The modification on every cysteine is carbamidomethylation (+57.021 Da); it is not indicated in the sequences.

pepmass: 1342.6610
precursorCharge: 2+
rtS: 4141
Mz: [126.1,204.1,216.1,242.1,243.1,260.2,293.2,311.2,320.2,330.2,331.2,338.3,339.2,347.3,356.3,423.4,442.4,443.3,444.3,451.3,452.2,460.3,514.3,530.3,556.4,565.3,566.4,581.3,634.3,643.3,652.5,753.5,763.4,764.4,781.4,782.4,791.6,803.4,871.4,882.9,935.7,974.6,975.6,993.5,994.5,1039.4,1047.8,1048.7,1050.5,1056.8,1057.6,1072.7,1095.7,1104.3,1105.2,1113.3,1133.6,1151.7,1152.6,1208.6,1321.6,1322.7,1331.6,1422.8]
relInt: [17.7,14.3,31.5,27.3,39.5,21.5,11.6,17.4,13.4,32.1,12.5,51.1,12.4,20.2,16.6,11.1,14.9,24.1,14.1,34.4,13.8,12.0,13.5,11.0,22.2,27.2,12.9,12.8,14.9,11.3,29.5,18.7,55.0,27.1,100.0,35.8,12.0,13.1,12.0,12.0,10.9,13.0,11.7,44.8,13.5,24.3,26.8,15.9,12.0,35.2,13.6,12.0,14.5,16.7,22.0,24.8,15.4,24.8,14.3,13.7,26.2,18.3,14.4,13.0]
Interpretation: VTHINSEPDGTGLTCSLSNQLLSQL
Certainty: very high
Modifications: only the fixed ones; Formula: C112H186N32O42S; Calculated monoisotopic mass: 2683.3123 Da; Taxon: Exaiptasia diaphana; Precursor neutral mass: 2683.307 Da
Annotated peaks: [(242.1, "y2-H2O"), (260.2, "y2"), (320.2, "b3-H2O"), (330.2, "y3-NH3"), (338.3, "b3"), (347.3, "y3"), (423.4, "a4"), (442.4, "y4-H2O"), (443.3, "y4-NH3"), (451.3, "b4"), (452.2, "b4 M+1"), (460.3, "y4"), (556.4, "y5-NH3"), (565.3, "b5"), (566.4, "b5 M+1"), (634.3, "b6-H2O"), (652.5, "b6"), (753.5, "a7"), (763.4, "b7-H2O"), (781.4, "b7"), (782.4, "b7 M+1"), (993.5, "b9"), (994.5, "b9 M+1"), (1050.5, "b10"), (1056.8, "b20++"), (1113.3, "b21++"), (1133.6, "b11-H2O"), (1151.7, "b11"), (1152.6, "b11 M+1"), (1208.6, "b12"), (1321.6, "b13"), (1322.7, "b13 M+1"), (1422.8, "b14")]

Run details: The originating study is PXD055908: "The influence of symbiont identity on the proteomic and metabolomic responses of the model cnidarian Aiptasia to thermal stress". Taxonomy: Exaiptasia diaphana. Digestion enzyme: trypsin. The measurements used Orbitrap Fusion Lumos as the mass spectrometer and HCD for fragmentation. Fragments were measured at unit resolution, so match them within 0.5 m/z.